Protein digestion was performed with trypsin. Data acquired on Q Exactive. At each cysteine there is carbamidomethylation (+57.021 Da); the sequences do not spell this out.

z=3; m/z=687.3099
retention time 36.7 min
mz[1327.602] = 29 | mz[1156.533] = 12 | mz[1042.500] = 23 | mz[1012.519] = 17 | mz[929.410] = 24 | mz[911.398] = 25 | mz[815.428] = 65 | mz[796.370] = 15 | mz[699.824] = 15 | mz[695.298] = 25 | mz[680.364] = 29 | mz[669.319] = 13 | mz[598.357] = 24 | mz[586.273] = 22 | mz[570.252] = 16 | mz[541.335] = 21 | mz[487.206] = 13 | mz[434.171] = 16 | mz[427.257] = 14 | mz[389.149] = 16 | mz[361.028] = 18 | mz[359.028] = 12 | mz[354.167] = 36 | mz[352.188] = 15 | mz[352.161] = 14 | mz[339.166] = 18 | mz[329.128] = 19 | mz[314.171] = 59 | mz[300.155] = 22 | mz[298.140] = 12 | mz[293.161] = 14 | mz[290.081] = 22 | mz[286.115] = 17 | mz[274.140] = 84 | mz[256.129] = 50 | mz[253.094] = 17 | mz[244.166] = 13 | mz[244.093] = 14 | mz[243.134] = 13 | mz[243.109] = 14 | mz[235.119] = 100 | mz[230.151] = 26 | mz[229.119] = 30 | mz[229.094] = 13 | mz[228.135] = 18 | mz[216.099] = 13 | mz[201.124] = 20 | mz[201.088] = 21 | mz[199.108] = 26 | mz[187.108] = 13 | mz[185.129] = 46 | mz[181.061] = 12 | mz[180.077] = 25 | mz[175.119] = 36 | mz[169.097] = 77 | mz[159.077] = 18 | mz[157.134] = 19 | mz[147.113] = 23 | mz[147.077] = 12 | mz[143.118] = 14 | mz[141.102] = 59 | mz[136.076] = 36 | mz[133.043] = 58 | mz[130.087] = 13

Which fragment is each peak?
274.140	y3
434.171	y4
235.119	b2
487.206	b4
586.273	b5
929.410	b8
1042.500	b9
1156.533	b10
1327.602	b12
699.824	b13^2
159.077	y2-H2O
256.129	y3-H2O
354.167	b3-H2O
796.370	b7-H2O
911.398	b8-H2O
228.135	int(GAV)
243.109	int(NGA)
286.115	int(NNG)
300.155	int(AVE)
329.128	int(CPA)
352.161	int(HDV)
389.149	int(VEC)
133.043	immonium C(cam)

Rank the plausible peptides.
* HPHDVIDDINNGAVECPAS (99%)

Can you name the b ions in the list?
b2, b4, b5, b8, b9, b10, b12 and b13.